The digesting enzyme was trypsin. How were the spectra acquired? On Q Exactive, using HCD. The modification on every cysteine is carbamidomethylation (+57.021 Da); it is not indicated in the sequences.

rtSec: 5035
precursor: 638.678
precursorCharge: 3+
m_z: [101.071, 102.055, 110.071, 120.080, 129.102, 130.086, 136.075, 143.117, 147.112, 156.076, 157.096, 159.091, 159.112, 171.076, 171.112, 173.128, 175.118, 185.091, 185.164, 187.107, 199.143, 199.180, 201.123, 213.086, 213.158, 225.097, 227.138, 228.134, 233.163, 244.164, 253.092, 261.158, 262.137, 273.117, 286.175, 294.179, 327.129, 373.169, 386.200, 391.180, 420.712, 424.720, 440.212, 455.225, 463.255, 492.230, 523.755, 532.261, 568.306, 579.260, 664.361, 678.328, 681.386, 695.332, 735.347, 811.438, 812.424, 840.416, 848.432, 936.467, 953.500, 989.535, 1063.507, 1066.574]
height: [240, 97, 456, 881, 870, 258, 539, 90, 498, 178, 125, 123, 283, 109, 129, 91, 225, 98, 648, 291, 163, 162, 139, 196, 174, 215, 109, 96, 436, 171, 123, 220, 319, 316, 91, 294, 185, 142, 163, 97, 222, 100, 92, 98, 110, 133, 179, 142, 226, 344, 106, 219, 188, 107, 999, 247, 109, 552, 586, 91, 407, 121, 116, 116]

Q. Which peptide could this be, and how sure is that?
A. SGQIKPNDLIIGVSTEDK
Conf.: confident, 99%

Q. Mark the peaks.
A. {"735.347": "y7", "129.102": "y1-H2O", "848.432": "y8", "840.416": "b8", "147.112": "y1", "953.500": "b9", "579.260": "y5", "262.137": "y2", "273.117": "b3", "130.086": "y1-NH3", "101.071": "Imm-Q", "420.712": "b8²⁺", "678.328": "y6", "327.129": "int. PND", "386.200": "b4", "373.169": "y3-H2O", "492.230": "y4", "1066.574": "b10", "812.424": "a8", "424.720": "y8²⁺", "455.225": "int. KPND", "391.180": "y3", "102.055": "Imm-E", "440.212": "int. PNDL", "936.467": "b9-NH3"}

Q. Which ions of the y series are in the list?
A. y1, y2, y3, y4, y5, y6, y7 and y8.